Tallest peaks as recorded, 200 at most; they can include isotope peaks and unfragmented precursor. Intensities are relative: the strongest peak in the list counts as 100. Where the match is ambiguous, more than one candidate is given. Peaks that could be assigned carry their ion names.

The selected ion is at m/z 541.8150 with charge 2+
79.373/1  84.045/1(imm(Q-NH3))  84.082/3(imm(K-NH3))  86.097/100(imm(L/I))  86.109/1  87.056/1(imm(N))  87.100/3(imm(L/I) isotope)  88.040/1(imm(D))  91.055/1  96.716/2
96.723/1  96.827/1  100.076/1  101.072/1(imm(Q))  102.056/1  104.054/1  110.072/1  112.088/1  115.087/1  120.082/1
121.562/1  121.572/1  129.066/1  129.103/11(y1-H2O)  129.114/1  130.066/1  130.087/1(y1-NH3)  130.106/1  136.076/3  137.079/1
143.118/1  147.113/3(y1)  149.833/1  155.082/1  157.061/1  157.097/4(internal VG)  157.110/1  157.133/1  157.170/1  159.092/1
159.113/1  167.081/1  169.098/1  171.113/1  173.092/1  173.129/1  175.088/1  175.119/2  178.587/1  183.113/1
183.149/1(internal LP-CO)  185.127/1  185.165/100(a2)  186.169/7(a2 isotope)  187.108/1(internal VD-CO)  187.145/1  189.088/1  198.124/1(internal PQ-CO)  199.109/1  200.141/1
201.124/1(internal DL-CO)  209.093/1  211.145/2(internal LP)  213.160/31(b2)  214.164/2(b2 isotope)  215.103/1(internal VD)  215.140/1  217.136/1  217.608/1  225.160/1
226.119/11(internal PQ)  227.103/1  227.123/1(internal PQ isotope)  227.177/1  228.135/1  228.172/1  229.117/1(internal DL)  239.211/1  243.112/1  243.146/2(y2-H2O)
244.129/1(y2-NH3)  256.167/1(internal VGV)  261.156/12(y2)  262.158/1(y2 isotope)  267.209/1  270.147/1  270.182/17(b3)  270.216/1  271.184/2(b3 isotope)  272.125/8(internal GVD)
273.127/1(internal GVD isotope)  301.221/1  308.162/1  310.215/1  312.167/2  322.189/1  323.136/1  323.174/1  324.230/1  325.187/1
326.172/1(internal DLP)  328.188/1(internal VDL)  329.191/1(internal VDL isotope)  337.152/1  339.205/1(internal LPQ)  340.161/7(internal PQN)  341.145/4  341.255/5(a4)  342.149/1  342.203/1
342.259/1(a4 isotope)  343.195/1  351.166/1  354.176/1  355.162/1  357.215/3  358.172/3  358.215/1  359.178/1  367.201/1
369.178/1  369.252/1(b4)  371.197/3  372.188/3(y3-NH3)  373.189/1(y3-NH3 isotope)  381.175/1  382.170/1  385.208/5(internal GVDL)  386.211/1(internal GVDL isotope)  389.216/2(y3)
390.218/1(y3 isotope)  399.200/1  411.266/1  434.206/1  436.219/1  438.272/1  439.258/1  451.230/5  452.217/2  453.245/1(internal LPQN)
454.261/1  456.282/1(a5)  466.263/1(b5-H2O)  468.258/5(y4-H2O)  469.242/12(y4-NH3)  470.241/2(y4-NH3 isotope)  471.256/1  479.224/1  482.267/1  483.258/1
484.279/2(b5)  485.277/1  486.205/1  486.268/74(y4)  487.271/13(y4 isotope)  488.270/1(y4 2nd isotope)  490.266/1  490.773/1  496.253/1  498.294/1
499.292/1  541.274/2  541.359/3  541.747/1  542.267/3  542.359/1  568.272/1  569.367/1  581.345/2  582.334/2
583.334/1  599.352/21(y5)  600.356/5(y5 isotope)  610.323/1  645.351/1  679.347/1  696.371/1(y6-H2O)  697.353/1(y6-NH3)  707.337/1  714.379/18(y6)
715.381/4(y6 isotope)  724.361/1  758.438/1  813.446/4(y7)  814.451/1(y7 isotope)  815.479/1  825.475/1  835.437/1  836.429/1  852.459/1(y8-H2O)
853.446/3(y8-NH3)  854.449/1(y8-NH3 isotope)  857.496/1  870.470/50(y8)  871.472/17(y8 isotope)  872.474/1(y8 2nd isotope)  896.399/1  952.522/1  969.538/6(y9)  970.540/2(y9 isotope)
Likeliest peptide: IVGVDLPQNK
Probability: 99%
Molecular formula: C48H83N13O15; Precursor mass error: +2.1 ppm; Backbone bonds with an ion: 9 of 9; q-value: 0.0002; Taxon: Segatella baroniae; Observed mass: 1081.615 Da

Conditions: The material is from Segatella baroniae B14. Peptides were produced with trypsin as the protease. MS/MS on Q Exactive HF, fragmentation by HCD.